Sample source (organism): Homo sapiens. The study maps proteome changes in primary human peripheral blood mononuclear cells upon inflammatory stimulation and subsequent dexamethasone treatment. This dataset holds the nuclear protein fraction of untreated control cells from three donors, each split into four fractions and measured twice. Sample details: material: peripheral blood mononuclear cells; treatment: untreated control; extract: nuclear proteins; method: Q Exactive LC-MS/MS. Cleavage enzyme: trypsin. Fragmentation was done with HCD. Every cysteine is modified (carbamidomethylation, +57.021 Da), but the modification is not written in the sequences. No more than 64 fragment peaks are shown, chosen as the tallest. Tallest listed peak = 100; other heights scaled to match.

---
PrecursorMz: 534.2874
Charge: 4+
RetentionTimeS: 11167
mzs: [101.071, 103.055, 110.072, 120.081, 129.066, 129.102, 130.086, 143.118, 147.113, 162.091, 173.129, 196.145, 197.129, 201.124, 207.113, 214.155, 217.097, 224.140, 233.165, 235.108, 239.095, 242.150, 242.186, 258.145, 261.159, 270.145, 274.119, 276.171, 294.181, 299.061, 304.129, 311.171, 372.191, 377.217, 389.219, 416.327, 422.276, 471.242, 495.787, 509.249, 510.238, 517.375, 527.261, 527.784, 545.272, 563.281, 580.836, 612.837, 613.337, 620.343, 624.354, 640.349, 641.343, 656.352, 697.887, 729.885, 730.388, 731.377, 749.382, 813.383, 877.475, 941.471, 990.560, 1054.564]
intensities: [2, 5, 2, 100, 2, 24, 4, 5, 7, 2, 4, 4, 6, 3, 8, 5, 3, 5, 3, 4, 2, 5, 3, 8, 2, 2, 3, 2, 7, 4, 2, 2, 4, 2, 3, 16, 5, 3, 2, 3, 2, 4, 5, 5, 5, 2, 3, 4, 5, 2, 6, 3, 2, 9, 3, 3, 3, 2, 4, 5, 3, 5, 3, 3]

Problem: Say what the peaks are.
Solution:
y1 +K	147.11
y2 +F	294.18
y3 +K	422.28
y6 +EM[Oxidation]D	813.38
y7 +K	941.47
y7^2+	471.24
y8 +L	1054.56
y8^2+	527.78
y10^2+ +GI	612.84
y11^2+ +S	656.35
y12^2+ +F	729.89
b2 +QL	242.15
b3 +F	389.22
b5 +SS	563.28
y1-H2O	129.10
y1-NH3	130.09
y2-H2O	276.17
y5-CH4SO	620.34
y6-CH4SO	749.38
y7-CH4SO	877.48
y8-CH4SO	990.56
y8-CH4SO^2+	495.79
y10-CH4SO^2+	580.84
y11-CH4SO^2+	624.35
y12-CH4SO^2+	697.89
b2-H2O	224.14
b3-NH3	372.19
b5-H2O	545.27
a1	101.07
a2	214.16
internal-SL-CO	173.13
internal-SL	201.12
internal-FS-CO	207.11
internal-FS-H2O	217.10
internal-LF-CO	233.17
internal-FS	235.11
internal-LK	242.19
internal-KE	258.15
internal-LF	261.16
immonium F	120.08
y10^2+ M+1	613.34
y12^2+ M+1	730.39

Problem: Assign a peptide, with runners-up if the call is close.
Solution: QLFSSLFSGILKEM[Oxidation]DKFK [confident]

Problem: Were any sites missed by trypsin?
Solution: Count: 2. Location: after K12 and K16.